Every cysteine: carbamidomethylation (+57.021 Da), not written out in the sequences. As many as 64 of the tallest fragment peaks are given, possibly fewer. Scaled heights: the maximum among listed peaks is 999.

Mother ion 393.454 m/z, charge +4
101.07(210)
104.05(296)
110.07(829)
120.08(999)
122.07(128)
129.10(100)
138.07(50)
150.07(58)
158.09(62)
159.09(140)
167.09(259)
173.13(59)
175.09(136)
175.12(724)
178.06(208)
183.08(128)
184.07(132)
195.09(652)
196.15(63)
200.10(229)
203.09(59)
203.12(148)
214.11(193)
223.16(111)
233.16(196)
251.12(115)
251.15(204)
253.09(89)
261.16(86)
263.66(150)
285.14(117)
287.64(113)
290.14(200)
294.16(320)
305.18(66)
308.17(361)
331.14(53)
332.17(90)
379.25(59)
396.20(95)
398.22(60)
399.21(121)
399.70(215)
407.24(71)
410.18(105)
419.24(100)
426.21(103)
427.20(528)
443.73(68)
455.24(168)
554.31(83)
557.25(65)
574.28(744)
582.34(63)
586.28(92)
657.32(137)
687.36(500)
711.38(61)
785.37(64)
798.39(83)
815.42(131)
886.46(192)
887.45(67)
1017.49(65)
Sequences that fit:
1. VGHLFMAQLFHDR, probability 99%
Molecular formula: C72H107N21O17S
Bond coverage: 10 of 12
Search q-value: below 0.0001
Protein match: Isocitrate lyase (acu-3, P28299)
Position in protein: 136-148
Matched peaks: [(120.08, "immonium F"), (110.07, "immonium H"), (574.28, "y4"), (175.12, "y1"), (195.09, "internal GH"), (427.20, "y3"), (687.36, "y5"), (308.17, "internal GHL"), (294.16, "b3"), (104.05, "immonium M"), (167.09, "internal GH-CO"), (200.10, "internal AQ"), (399.70, "y6-NH3²⁺"), (101.07, "immonium Q"), (251.15, "internal HL"), (290.14, "y2"), (233.16, "internal LF-CO"), (214.11, "y3²⁺"), (886.46, "y7"), (455.24, "internal GHLF"), (175.09, "internal MA-CO"), (815.42, "y6"), (399.21, "y6-H2O²⁺"), (285.14, "internal FH"), (287.64, "y4²⁺"), (223.16, "internal HL-CO"), (410.18, "y3-NH3"), (129.10, "a2"), (253.09, "internal HD"), (261.16, "internal LF"), (554.31, "b5"), (798.39, "y6-NH3"), (407.24, "b4"), (443.73, "y7²⁺"), (557.25, "y4-NH3"), (1017.49, "y8"), (158.09, "y1-NH3"), (398.22, "internal HLF"), (203.09, "internal MA"), (379.25, "a4"), (331.14, "internal MAQ")]

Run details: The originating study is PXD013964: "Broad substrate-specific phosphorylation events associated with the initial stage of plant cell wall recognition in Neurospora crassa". Sample species: Neurospora crassa. The sample: strain: FGSC 2489; genotype: wild type; medium: Vogel's salts, pre-grown on 2% sucrose; treatment: D-xylose; dose: 2 mM; time: 2 minute. Proteins were digested with trypsin. The measurements were made on Q Exactive.